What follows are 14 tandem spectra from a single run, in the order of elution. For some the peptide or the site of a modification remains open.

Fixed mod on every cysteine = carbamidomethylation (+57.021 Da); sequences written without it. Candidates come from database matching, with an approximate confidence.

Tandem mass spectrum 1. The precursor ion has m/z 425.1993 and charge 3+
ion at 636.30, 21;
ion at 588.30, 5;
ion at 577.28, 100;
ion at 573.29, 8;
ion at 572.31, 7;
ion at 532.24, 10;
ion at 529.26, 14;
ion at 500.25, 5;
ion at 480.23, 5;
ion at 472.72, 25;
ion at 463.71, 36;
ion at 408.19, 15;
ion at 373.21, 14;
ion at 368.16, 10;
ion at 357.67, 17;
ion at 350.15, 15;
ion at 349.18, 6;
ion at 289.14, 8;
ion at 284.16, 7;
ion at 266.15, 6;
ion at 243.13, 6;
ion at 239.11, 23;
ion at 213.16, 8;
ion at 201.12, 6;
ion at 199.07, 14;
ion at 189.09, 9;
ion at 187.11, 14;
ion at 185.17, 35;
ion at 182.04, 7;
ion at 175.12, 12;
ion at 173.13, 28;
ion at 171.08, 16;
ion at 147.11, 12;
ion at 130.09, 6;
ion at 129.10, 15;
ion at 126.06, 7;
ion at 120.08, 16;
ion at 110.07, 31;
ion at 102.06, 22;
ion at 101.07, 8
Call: ESIETHPMSSR
Confidence: 0.99
Mass error: -0.6 ppm | Intensity explained: 64% | Organism: Rhizobium johnstonii
Fragment assignments: y1 +R at 175.12; y3 +SS at 349.18; y4 +M at 480.23; y5 +P at 577.28; y5²⁺ at 289.14; y6²⁺ +H at 357.67; y7²⁺ +T at 408.19; y8²⁺ +E at 472.72; y9²⁺ +I at 529.26; y8-H2O²⁺ at 463.71; b2-H2O at 199.07; a1 at 102.06; a2 at 189.09; internal SI-CO at 173.13; internal SI at 201.12; internal TH at 239.11; internal IE at 243.13; internal ETH-H2O at 350.15; internal ETH at 368.16; imm(H) at 110.07

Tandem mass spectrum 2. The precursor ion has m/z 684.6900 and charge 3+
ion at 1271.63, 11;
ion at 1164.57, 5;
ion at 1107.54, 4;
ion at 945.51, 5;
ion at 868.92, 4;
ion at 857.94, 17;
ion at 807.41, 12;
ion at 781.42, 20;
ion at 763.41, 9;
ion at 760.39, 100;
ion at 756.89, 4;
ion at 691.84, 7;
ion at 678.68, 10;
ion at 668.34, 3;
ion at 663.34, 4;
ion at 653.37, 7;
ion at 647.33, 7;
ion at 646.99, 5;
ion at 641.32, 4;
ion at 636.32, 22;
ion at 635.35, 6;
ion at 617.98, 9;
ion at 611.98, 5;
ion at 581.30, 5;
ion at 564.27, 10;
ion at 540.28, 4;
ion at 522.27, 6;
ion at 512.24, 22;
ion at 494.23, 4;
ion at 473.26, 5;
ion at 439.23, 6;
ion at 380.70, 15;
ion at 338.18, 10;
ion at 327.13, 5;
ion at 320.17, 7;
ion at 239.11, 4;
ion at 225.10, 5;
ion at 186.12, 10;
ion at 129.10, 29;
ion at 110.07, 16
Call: ISHTTLQPNDGKPVSSTNR
Confidence: 0.99
Mass error: +4.2 ppm | Intensity explained: 88%
Fragment assignments: y5 at 564.27; y6 +V at 663.34; y7 +P at 760.39; y7²⁺ at 380.70; y9 +GK at 945.51; y9²⁺ at 473.26; y12 +PND at 1271.63; y12²⁺ at 636.32; y14²⁺ +LQ at 756.89; y15²⁺ +T at 807.41; y16²⁺ +T at 857.94; y17³⁺ +H at 617.98; y18³⁺ +S at 646.99; b3 +ISH at 338.18; b4 +T at 439.23; b5 +T at 540.28; b6 +L at 653.37; b7 +Q at 781.42; b10 +PND at 1107.54; b11 +G at 1164.57; y13-NH3²⁺ at 691.84; b3-H2O at 320.17; b5-H2O at 522.27; b6-H2O at 635.35; b7-H2O at 763.41; precursor-H2O³⁺ at 678.68; internal GK at 186.12; internal SH at 225.10; internal HT at 239.11; internal PND at 327.13; internal PNDGK at 512.24; imm(H) at 110.07; y18³⁺ isotope at 647.33

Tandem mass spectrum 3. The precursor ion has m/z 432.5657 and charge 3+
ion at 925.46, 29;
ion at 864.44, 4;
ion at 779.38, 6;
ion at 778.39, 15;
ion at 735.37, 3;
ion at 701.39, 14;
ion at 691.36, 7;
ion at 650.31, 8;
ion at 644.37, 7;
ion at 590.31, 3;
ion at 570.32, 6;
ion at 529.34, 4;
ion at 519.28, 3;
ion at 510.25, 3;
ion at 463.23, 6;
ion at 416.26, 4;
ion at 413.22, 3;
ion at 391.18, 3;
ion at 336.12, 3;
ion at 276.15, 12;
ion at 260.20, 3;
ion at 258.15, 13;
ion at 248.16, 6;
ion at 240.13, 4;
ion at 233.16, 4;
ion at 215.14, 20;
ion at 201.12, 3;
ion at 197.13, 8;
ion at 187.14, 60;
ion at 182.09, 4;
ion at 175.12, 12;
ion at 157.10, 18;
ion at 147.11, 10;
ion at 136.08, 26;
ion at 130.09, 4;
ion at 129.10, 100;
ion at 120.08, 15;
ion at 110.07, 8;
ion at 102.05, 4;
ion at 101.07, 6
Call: GVTIFSTAKDEK
Confidence: 0.99
Mass error: -1.2 ppm | Intensity explained: 72%
Fragment assignments: y1 +K at 147.11; y2 +E at 276.15; y3 +D at 391.18; y4 +K at 519.28; y5 +A at 590.31; y6 +T at 691.36; y7 +S at 778.39; y8 +F at 925.46; y8²⁺ at 463.23; b2 +GV at 157.10; b3 +T at 258.15; y1-NH3 at 130.09; b3-H2O at 240.13; a2 at 129.10; internal TI-CO at 187.14; internal TI-H2O at 197.13; internal VT at 201.12; internal TI at 215.14; imm(E) at 102.05; imm(F) at 120.08
Likely also present: YGDIIQR/2 at m/z 432.73, with y1 at 175.12; b3 at 336.12; y4 at 529.34; y5 at 644.37; y6 at 701.39

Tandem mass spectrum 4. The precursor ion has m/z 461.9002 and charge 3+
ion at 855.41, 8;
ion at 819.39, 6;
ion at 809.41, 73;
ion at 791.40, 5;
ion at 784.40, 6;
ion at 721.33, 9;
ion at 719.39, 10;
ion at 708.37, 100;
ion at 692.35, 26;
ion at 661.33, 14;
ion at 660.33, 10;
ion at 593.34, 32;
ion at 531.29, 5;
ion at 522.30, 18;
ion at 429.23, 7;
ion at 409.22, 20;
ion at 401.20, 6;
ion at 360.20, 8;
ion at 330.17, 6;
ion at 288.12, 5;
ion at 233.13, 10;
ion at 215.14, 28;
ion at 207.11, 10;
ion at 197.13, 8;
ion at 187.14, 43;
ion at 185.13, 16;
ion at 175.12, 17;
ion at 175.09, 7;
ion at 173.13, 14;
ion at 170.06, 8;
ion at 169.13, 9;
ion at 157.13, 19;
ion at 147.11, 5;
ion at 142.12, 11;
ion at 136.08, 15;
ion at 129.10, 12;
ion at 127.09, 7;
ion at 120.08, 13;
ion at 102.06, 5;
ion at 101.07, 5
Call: IAIACYPEGHPR
Confidence: 0.85
Also possible: IALACYPEGHPR [0.05]
Mass error: +1.6 ppm | Intensity explained: 17%
Fragment assignments, taking the likeliest candidate: y1 +R at 175.12; y7 at 855.41; b2 +IA at 185.13; b6 at 692.35; a2 at 157.13; imm(E) at 102.06; imm(Y) at 136.08
Likely also present: ITDAIYAR/2 at m/z 461.75, with b2 at 215.14; b3 at 330.17; b4 at 401.20; y3 at 409.22; y4 at 522.30; y5 at 593.34; y6 at 708.37; y7 at 809.41

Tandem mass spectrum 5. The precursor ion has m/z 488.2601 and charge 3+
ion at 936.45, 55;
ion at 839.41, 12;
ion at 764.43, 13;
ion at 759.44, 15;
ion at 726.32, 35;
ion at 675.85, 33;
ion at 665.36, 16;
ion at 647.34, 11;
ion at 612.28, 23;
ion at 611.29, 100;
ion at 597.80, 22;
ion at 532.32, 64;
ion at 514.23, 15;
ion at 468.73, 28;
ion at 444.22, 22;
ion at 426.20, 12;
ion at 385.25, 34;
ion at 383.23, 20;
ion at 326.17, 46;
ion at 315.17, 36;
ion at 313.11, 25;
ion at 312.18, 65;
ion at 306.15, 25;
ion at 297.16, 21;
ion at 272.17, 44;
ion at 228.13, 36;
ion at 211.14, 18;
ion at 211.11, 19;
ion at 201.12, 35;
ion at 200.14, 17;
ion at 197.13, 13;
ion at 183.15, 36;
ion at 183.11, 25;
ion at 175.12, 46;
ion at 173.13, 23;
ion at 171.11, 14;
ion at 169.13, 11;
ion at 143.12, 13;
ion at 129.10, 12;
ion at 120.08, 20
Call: LNSIVPLDPSDHR
Confidence: 0.99
Mass error: +0.6 ppm | Intensity explained: 62%
Fragment assignments: y1 +R at 175.12; y2 +H at 312.18; y4 +SD at 514.23; y5 +P at 611.29; y5²⁺ at 306.15; y6 +D at 726.32; y8 +PL at 936.45; y8²⁺ at 468.73; b2 +LN at 228.13; b3 +S at 315.17; b2-NH3 at 211.11; b3-H2O at 297.16; a2 at 200.14; internal VP-CO at 169.13; internal SI-CO at 173.13; internal SI-H2O at 183.11; internal PL-CO at 183.15; internal VP at 197.13; internal SI at 201.12; internal PL at 211.14; internal PLD at 326.17

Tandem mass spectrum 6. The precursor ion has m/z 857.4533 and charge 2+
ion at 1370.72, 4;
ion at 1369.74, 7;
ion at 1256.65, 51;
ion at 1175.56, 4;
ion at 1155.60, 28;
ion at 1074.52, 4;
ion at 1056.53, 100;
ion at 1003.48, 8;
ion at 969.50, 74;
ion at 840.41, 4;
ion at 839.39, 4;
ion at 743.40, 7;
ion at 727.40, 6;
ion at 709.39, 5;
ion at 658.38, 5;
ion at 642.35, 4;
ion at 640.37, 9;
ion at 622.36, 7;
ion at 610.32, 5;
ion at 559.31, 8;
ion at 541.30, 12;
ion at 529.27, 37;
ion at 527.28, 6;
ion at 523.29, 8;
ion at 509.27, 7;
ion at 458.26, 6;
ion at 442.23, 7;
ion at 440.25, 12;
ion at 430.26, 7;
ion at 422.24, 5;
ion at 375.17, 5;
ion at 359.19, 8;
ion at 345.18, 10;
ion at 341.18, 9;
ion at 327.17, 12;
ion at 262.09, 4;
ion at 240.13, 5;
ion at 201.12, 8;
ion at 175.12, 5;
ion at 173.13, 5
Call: VTGSITVSPETIPGAER
Confidence: 0.99
Mass error: -1.4 ppm | Intensity explained: 82%
Fragment assignments: y1 +R at 175.12; y5 at 529.27; y6 +I at 642.35; y7 +T at 743.40; y9 +PE at 969.50; y10 +S at 1056.53; y11 +V at 1155.60; y12 +T at 1256.65; y13 +I at 1369.74; b2 +VT at 201.12; b4 +GS at 345.18; b5 +I at 458.26; b6 +T at 559.31; b7 +V at 658.38; b3-H2O at 240.13; b4-H2O at 327.17; b5-H2O at 440.25; b6-H2O at 541.30; b7-H2O at 640.37; b8-H2O at 727.40; a2 at 173.13; a5 at 430.26; internal TGSI at 359.19

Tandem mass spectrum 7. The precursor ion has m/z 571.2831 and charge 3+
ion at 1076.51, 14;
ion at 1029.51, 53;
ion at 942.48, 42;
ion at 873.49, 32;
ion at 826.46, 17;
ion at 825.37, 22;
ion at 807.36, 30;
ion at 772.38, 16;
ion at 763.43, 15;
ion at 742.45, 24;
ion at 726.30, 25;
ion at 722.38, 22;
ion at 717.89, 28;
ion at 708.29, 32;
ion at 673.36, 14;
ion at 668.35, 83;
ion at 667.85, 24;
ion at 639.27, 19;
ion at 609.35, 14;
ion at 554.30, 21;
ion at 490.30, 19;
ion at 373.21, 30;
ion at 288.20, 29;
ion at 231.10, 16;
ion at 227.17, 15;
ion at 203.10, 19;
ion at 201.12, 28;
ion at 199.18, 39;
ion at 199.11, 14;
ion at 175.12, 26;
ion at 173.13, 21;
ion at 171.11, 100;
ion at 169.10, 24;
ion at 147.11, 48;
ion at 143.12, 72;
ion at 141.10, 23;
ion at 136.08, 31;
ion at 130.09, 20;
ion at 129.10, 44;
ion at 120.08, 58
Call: APTAQELDDMKFAFK
Confidence: 0.60
Also possible: none of these [0.40]
Fragment assignments: y1 +K at 147.11; y13²⁺ at 772.38; b2 +AP at 169.10; y1-H2O at 129.10; y1-NH3 at 130.09; a2 at 141.10; imm(F) at 120.08

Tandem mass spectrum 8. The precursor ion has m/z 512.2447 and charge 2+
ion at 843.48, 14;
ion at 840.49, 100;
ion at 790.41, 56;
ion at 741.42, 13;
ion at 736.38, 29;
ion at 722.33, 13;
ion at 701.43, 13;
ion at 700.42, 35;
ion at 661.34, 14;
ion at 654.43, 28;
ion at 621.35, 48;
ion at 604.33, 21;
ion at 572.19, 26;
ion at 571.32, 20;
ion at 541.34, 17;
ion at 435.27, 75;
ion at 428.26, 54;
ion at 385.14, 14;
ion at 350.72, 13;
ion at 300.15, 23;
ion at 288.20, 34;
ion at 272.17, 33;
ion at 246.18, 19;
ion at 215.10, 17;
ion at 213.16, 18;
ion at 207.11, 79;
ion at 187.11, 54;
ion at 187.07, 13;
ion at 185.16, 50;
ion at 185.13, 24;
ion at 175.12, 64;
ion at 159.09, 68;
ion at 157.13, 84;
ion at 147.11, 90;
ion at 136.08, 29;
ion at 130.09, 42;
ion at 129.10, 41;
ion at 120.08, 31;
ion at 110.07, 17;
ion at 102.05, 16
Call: EGTDWFIR
Confidence: 0.90
Mass error: -7.1 ppm | Intensity explained: 29%
Fragment assignments: y1 +R at 175.12; y2 +I at 288.20; y3 +F at 435.27; y4 +W at 621.35; y5 +D at 736.38; b2 +EG at 187.07; y4-NH3 at 604.33; b4-H2O at 385.14; a1 at 102.05; imm(F) at 120.08; imm(W) at 159.09

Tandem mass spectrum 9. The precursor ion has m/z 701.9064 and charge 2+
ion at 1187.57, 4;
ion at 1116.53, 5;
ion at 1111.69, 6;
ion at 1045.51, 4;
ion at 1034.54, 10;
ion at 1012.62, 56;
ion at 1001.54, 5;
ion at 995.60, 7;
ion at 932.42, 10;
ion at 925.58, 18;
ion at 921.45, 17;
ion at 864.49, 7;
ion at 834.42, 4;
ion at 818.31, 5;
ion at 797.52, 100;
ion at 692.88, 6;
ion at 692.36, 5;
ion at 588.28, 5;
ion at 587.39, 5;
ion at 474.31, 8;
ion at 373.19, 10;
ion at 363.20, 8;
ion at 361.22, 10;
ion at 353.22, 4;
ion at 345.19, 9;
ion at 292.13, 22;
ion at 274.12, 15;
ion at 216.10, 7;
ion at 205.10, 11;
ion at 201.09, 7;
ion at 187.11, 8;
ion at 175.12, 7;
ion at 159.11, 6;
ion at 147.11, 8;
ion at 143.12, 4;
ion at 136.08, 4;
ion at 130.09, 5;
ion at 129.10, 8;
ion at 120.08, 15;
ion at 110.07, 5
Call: FGSVSQPLLLSVR
Confidence: 0.99
Mass error: +0.2 ppm | Intensity explained: 69%
Fragment assignments: y1 +R at 175.12; y3 +SV at 361.22; y4 +L at 474.31; y5 +L at 587.39; y7 +PL at 797.52; y8 +Q at 925.58; y9 +S at 1012.62; y10 +V at 1111.69; b2 +FG at 205.10; b3 +S at 292.13; y9-NH3 at 995.60; b3-H2O at 274.12; b4-H2O at 373.19; b6-H2O at 588.28; internal SV-CO at 159.11; internal SV at 187.11; internal SQ at 216.10; imm(F) at 120.08

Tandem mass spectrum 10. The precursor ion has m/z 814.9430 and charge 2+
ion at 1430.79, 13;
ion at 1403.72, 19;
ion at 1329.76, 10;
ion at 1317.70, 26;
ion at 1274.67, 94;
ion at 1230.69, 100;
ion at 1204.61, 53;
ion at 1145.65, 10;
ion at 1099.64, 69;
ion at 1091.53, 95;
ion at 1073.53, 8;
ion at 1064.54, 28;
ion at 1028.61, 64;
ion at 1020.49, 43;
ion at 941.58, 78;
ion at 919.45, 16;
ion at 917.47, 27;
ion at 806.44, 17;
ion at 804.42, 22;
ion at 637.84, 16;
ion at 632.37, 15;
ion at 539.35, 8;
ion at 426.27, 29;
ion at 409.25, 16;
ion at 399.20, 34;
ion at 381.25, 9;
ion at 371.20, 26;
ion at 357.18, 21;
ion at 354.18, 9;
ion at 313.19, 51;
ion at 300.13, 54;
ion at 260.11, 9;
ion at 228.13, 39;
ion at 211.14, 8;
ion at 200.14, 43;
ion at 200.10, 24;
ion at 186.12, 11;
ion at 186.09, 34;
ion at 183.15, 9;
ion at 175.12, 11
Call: ANNVMASPLTVALATR
Confidence: 0.90
Mass error: -0.1 ppm | Intensity explained: 38%
Fragment assignments: y1 +R at 175.12; y9 at 941.58; y10 +S at 1028.61; y11 +A at 1099.64; y12 +M at 1230.69; y13 +V at 1329.76; b2 +AN at 186.09; b3 +N at 300.13; b4 +V at 399.20; a4 at 371.20
Likely also present: NIEPLFTAEQIAER/2 at m/z 815.92, with b2 at 228.13; b3 at 357.18; y8 at 917.47; y9 at 1064.54; y11 at 1274.67; y12 at 1403.72

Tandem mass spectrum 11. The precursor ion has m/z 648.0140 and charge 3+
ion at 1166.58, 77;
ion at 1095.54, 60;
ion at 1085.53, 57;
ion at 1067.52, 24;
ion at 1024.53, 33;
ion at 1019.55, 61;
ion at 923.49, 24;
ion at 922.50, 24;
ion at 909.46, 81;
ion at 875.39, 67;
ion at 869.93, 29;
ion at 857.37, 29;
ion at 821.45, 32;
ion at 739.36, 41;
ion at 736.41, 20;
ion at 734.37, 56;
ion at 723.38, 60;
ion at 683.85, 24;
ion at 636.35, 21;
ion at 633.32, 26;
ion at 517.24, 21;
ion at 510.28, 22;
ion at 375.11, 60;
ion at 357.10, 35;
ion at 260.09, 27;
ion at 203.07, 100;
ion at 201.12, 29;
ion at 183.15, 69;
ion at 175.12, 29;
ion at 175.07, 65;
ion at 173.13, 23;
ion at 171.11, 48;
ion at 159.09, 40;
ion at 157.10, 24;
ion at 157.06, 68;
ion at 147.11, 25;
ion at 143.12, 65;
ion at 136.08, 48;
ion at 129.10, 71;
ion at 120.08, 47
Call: AVGELDPGIAPTTAFNVAAK
Confidence: 0.90
Mass error: -0.3 ppm | Intensity explained: 28%
Fragment assignments: y1 +K at 147.11; y8 at 821.45; y9 +T at 922.50; y10 +P at 1019.55; y10²⁺ at 510.28; b2 +AV at 171.11; b8 at 739.36; b10 +IA at 923.49; y1-H2O at 129.10; y2-NH3 at 201.12; a2 at 143.12; imm(F) at 120.08
Likely also present: SDGDVTTVAWWSAFKDR/3 at m/z 647.64, with y1 at 175.12; b2 at 203.07; b3 at 260.09; b4 at 375.11; y5 at 636.35; y6 at 723.38; y7 at 909.46; y8 at 1095.54; y9 at 1166.58

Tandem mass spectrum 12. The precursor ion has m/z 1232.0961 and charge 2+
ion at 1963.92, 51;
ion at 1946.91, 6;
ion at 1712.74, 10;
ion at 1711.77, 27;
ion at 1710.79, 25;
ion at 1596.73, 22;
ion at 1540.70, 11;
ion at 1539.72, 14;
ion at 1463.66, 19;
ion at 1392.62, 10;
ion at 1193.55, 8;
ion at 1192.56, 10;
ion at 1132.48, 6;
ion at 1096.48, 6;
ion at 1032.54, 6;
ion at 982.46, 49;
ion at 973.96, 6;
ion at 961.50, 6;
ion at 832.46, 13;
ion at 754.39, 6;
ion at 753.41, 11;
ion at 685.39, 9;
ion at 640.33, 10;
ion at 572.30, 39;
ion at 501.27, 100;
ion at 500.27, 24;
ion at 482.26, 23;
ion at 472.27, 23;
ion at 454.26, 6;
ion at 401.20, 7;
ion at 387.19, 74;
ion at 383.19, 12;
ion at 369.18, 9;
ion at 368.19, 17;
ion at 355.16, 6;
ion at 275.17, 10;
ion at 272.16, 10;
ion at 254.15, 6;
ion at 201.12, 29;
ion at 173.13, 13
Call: TVADIPGVNGPSYCAEFLAPEQK
Confidence: 0.99
Mass error: -0.5 ppm | Intensity explained: 83%
Fragment assignments: y2 +QK at 275.17; y4 +PE at 501.27; y5 +A at 572.30; y6 +L at 685.39; y7 +F at 832.46; y8 +E at 961.50; y9 +A at 1032.54; y10 +C at 1192.56; y13 +PSY at 1539.72; y14 +G at 1596.73; y15 +N at 1710.79; y18 +PGV at 1963.92; y18²⁺ at 982.46; b2 +TV at 201.12; b3 +A at 272.16; b4 +D at 387.19; b5 +I at 500.27; b8 +PGV at 753.41; y18-NH3 at 1946.91; y18-NH3²⁺ at 973.96; b3-H2O at 254.15; b4-H2O at 369.18; b5-H2O at 482.26; a2 at 173.13; a5 at 472.27; internal PEQ at 355.16; internal PGVN at 368.19; internal DIPG at 383.19

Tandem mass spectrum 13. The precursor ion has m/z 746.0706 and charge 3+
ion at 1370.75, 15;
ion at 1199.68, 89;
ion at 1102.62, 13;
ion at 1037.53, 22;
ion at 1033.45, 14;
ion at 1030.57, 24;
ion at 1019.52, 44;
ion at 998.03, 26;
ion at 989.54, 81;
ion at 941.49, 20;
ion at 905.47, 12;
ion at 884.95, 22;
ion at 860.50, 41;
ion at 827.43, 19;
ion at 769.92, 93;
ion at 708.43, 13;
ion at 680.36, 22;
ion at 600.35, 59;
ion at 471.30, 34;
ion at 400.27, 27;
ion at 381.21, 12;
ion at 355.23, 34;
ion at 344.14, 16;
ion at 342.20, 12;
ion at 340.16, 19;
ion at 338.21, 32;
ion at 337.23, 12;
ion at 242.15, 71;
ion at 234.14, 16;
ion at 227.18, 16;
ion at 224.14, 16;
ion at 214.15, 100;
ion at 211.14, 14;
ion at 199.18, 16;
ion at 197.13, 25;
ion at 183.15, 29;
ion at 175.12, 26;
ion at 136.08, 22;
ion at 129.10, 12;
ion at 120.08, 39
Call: QILLDDPAGNPIELFEAPKR
Confidence: 0.99
Mass error: +0.0 ppm | Intensity explained: 89%
Fragment assignments: y1 +R at 175.12; y3 +PK at 400.27; y4 +A at 471.30; y5 +E at 600.35; y7 +LF at 860.50; y8 +E at 989.54; y9 +I at 1102.62; y10 +P at 1199.68; y12 +GN at 1370.75; y14²⁺ +PA at 769.92; y15²⁺ +D at 827.43; y16²⁺ +D at 884.95; y17²⁺ +L at 941.49; y18²⁺ +L at 998.03; b2 +QI at 242.15; b3 +L at 355.23; b10 at 1037.53; b2-H2O at 224.14; b3-H2O at 337.23; b3-NH3 at 338.21; b6-H2O at 680.36; b9-H2O at 905.47; b10-H2O at 1019.52; a2 at 214.15; internal PI-CO at 183.15; internal IL-CO at 199.18; internal PI at 211.14; internal IL at 227.18; internal PAGN at 340.16; internal LLD at 342.20; internal LDD at 344.14; imm(F) at 120.08

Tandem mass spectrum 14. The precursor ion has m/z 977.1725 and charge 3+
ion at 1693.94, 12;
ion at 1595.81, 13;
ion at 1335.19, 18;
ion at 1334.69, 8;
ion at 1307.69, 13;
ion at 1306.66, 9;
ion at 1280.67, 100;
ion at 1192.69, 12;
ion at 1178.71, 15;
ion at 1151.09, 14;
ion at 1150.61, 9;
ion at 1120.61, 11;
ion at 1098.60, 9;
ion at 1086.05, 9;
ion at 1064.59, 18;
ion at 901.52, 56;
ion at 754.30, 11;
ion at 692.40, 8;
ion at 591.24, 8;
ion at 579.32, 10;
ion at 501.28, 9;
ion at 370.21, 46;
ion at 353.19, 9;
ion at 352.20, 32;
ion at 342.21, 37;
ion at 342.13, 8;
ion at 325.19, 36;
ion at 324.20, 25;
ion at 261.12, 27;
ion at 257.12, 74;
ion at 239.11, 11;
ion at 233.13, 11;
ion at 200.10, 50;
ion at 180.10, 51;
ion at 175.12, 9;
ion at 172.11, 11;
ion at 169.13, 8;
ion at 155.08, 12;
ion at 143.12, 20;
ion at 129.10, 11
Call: QAGIPYSQDYIATTLDKYPGVAAAIFR
Confidence: 0.90
Mass error: -2.2 ppm | Intensity explained: 70% | Organism: Rhizobium johnstonii
Fragment assignments: y1 +R at 175.12; y9 at 901.52; y10 +Y at 1064.59; y11 +K at 1192.69; y12 +D at 1307.69; y16 at 1693.94; y21²⁺ at 1150.61; y23²⁺ +PY at 1280.67; b2 +QA at 200.10; b3 +G at 257.12; b4 +I at 370.21; b3-H2O at 239.11; b4-H2O at 352.20; b4-NH3 at 353.19; a2 at 172.11; a4 at 342.21; internal PG at 155.08; internal PY-CO at 233.13; internal PY at 261.12; internal PGVA at 325.19; internal PYSQD at 591.24; internal PYSQDY at 754.30

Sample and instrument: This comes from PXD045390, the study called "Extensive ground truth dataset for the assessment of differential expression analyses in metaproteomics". The protease here was trypsin. Instrument and fragmentation method: Orbitrap Exploris 480, HCD.